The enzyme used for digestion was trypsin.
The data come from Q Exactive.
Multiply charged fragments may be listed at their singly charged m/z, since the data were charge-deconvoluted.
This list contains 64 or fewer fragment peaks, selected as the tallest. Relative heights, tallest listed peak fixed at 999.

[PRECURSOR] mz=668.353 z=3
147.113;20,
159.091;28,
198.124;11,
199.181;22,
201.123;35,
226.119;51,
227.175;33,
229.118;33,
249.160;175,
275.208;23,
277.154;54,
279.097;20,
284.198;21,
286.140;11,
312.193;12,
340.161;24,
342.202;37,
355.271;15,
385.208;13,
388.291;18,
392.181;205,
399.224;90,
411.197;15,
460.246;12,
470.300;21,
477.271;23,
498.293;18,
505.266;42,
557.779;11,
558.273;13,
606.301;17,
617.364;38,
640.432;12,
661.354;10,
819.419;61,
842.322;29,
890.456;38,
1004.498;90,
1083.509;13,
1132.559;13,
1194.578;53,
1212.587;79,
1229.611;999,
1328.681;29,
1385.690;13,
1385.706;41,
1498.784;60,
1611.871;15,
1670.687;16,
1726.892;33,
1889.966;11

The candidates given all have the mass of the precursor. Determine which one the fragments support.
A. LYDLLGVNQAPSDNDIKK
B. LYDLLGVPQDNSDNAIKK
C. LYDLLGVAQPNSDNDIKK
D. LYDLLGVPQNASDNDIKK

(D)
Matched b and y ions: 15 for A, 15 for B, 15 for C and 18 for D.

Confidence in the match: 99%
Fragment annotation:
mz,ion
1229.611,y11
392.181,b3
249.160,a2
399.224,internal-DLLG
1004.498,y9
1212.587,y11-17
819.419,y7
1498.784,y14
277.154,b2
226.119,internal-PQ
505.266,b4
1385.706,y13
617.364,y5
890.456,y8
342.202,internal-DLL
201.123,internal-DL-28
229.118,internal-DL
227.175,internal-LL
1726.892,y16
1328.681,y12
340.161,internal-PQN
275.208,y2
477.271,a4
199.181,internal-LL-28
284.198,internal-LLG
147.113,y1
279.097,internal-YD
388.291,y3
606.301,y11-18(2+)
411.197,internal-PQNA
1611.871,y15
558.273,y10-17(2+)
1132.559,y10
198.124,internal-PQ-28
557.779,y10-18(2+)
1889.966,y17